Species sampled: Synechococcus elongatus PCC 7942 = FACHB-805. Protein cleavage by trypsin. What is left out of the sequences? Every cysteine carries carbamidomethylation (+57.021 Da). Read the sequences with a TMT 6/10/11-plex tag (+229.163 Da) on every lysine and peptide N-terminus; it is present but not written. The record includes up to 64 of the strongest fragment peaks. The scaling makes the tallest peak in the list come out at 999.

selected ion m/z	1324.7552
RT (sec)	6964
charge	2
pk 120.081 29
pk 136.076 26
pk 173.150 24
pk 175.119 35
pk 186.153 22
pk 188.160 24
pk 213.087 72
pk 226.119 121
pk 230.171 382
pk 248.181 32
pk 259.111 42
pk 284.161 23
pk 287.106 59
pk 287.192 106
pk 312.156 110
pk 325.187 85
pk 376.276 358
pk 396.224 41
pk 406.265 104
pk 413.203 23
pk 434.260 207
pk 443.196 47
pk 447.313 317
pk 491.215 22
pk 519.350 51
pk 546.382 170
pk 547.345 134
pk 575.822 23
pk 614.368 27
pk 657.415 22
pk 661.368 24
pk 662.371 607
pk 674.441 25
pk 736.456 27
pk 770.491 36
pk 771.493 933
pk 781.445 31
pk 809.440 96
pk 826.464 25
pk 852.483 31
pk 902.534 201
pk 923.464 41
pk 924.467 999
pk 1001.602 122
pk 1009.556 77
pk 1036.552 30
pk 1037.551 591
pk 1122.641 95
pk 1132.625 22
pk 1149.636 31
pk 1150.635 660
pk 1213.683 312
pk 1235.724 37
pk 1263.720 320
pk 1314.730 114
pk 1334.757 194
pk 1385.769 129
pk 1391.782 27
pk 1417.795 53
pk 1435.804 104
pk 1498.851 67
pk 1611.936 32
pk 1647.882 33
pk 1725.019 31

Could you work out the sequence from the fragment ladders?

The 2+ precursor at m/z 1324.7552 corresponds to a neutral mass of 2647.496 Da.

Reading the y ions from the C-terminus, with water plus a proton (19.018) as the start:
y1 376.276: +357.258 = K(+229.16)
y2 447.313: +71.037 = A
y3 546.382: +99.069 = V
y4 674.441: +128.059 = Q
y5 771.493: +97.052 = P
y6 902.534: +131.041 = M
y7 1001.602: +99.068 = V
y9 1213.683: +212.081 = a gap that may be D + P (this step gives no order)
y10 1314.730: +101.047 = T
y11 1385.769: +71.039 = A
y12 1498.851: +113.082 = L/I
y13 1611.936: +113.085 = L/I
y14 1725.019: +113.083 = L/I
Step from the last y ion to MH+: 923.48 = an unread stretch

b ions read from the N-terminal end; the starting point is a proton (1.007):
b1 287.192: +286.185 = G with the terminal +229.16
b2 434.260: +147.068 = F
b3 547.345: +113.085 = L/I
b4 662.371: +115.026 = D
b5 809.440: +147.069 = F
b6 924.467: +115.027 = D
b7 1037.551: +113.084 = L/I
b8 1150.635: +113.084 = L/I
b9 1263.720: +113.085 = L/I
b10 1334.757: +71.037 = A
b11 1435.804: +101.047 = T
b13 1647.882: +212.078 = a gap that may be D + P (this step gives no order)

The steps fix GFLDFDLLLAT<212.078>VMPQVAK, where a mass stands for residues that they leave open. L stands for leucine or isoleucine, which have the same mass.

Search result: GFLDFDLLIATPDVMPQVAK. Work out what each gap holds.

The gap of 212.078 is PD, calculated 212.080.
Peptide mass: 2647.470 Da (calculated).

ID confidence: strong
Identified fragments: 376.276 is y1, 447.313 is y2, 546.382 is y3, 674.441 is y4, 771.493 is y5, 902.534 is y6, 1001.602 is y7, 1213.683 is y9, 1314.730 is y10, 1385.769 is y11, 1498.851 is y12, 1611.936 is y13, 1725.019 is y14, 287.192 is b1, 434.260 is b2, 547.345 is b3, 662.371 is b4, 809.440 is b5, 924.467 is b6, 1037.551 is b7, 1150.635 is b8, 1263.720 is b9, 1334.757 is b10, 1435.804 is b11, 1647.882 is b13, 657.415 is y4-NH3, 1132.625 is b8-H2O, 1417.795 is b11-H2O, 406.265 is a2, 519.350 is a3, 781.445 is a5, 1009.556 is a7, 1122.641 is a8, 1235.724 is a9, 213.087 is internal-PD, 226.119 is internal-PQ, 312.156 is internal-PDV, 325.187 is internal-PQV, 396.224 is internal-PQVA, 413.203 is internal-TPDV, 443.196 is internal-PDVM, 491.215 is internal-LDFD, 120.081 is Imm-F, 230.171 is cleaved tag